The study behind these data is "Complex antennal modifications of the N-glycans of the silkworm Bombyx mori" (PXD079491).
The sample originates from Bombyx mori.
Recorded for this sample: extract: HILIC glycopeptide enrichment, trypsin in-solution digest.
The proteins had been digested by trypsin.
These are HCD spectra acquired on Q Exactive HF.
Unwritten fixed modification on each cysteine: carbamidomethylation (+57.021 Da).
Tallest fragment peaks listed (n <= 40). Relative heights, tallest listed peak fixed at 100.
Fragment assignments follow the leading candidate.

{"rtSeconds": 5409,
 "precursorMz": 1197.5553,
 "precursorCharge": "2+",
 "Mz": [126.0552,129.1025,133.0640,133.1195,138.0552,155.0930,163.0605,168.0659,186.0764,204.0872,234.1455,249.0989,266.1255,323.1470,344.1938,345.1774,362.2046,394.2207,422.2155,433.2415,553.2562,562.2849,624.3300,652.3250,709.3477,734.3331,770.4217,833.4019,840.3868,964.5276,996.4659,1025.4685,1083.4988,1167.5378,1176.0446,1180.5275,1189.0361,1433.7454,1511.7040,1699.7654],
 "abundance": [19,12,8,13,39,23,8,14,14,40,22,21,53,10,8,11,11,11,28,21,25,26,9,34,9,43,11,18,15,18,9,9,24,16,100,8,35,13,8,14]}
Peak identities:
| m/z | ion |
|---|---|
| 266.1255 | b2 |
| 323.1470 | b3 |
| 422.2155 | b4 |
| 553.2562 | b5 |
| 652.3250 | b6 |
| 709.3477 | b7 |
| 129.1025 | y1-H2O |
| 249.0989 | b2-NH3 |
| 394.2207 | a4 |
| 624.3300 | a6 |
| 1189.0361 | prec-NH3²⁺ |
Best candidate: HQGVMVGM[Oxidation]GQKDSYVGDEAQNK
Confidence in the match: high
Mods: oxidation on M8 | Formula: C98H156N30O36S2 | Explained intensity: 30% | Bonds covered: 6 of 21 | From protein: Actin-4 (S5M6F6) | Residues: 41-62 | Species: Bombyx mori | Neutral mass: 2393.096 Da